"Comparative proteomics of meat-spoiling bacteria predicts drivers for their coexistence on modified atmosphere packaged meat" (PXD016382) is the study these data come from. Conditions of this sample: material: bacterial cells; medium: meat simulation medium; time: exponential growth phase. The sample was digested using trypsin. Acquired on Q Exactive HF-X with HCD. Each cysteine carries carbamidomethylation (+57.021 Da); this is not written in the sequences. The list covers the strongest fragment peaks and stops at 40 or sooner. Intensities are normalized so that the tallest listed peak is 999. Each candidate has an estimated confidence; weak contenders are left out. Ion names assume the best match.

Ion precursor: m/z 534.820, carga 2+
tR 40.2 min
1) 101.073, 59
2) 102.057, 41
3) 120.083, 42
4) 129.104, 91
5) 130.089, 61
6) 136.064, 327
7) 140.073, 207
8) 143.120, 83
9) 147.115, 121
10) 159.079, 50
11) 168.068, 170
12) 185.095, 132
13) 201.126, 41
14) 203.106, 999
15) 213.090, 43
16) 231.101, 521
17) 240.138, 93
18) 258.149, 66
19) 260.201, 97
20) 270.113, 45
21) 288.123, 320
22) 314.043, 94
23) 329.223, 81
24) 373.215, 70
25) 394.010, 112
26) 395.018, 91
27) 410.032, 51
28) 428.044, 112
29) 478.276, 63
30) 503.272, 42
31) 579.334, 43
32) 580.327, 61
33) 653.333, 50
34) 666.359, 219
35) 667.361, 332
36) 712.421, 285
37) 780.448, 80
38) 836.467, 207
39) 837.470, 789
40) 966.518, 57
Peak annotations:
712.421: y(6)
478.276: y(9)²⁺
201.126: b(2)
258.149: b(3)
240.138: b(3)-H2O
ID: ISGVPIVNNR (confidence 90%)
Formula: C46H81N15O14; Share of listed intensity explained: 9%; Backbone bonds with an ion: 4 of 9; Taxon: Brochothrix thermosphacta; Neutral mass: 1067.625 Da; Residues whose order the peaks leave open: P5-R10